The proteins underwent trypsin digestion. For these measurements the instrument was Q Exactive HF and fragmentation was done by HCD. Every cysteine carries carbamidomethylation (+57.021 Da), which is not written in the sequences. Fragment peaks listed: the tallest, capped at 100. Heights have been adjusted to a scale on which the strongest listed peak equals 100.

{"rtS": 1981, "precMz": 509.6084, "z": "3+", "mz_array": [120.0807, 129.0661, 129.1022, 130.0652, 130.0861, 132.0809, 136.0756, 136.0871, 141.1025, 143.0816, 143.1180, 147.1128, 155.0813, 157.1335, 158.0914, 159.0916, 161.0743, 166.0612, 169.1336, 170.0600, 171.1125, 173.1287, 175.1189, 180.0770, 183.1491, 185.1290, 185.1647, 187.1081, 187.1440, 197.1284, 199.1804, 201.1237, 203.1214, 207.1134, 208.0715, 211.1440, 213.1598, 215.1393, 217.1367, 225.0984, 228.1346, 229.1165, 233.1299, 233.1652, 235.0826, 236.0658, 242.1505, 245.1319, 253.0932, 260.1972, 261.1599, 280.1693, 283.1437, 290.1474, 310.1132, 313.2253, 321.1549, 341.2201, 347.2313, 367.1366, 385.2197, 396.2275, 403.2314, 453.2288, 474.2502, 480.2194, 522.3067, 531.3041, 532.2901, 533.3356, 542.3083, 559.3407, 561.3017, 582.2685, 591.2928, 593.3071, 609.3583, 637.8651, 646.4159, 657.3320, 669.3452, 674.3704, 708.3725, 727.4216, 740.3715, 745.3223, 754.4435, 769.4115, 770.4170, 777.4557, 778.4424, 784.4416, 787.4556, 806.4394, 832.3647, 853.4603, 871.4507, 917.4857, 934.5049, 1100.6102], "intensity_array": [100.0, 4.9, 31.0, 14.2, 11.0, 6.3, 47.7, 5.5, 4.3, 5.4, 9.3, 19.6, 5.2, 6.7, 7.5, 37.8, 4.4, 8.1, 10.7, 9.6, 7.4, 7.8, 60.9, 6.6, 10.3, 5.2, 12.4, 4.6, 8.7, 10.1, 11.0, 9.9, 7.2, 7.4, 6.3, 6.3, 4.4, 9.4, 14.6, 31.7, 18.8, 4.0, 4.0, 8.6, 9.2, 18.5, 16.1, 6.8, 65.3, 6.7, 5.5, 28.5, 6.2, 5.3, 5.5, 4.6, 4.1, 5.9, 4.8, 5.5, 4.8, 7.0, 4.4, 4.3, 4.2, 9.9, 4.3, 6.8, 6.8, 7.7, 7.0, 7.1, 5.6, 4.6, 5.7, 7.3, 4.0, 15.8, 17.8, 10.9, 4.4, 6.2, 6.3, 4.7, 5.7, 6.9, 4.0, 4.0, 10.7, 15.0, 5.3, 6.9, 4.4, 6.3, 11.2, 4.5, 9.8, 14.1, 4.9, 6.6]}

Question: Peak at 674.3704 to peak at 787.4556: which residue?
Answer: The distance between the peaks is 113.0852, which fits the residue mass of leucine or isoleucine (L/I), 113.0841.

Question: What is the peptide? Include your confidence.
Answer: DHGGLIFIDLRDR
Reliability: very strong

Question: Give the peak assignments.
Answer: 175.1189 -> y1, 290.1474 -> y2, 559.3407 -> y4, 280.1693 -> y4^2, 674.3704 -> y5, 787.4556 -> y6, 934.5049 -> y7, 609.3583 -> y10^2, 637.8651 -> y11^2, 253.0932 -> b2, 310.1132 -> b3, 367.1366 -> b4, 480.2194 -> b5, 593.3071 -> b6, 740.3715 -> b7, 853.4603 -> b8, 158.0914 -> y1-NH3, 542.3083 -> y4-NH3, 657.3320 -> y5-NH3, 770.4170 -> y6-NH3, 385.2197 -> y6-H2O^2, 917.4857 -> y7-NH3, 235.0826 -> b2-H2O, 532.2901 -> b10-H2O^2, 225.0984 -> a2, 228.1346 -> int. GGL, 341.2201 -> int. GGLI, 120.0807 -> F immonium

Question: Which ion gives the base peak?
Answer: m/z 120.0807 is labelled F immonium, which refers to the immonium ion of phenylalanine.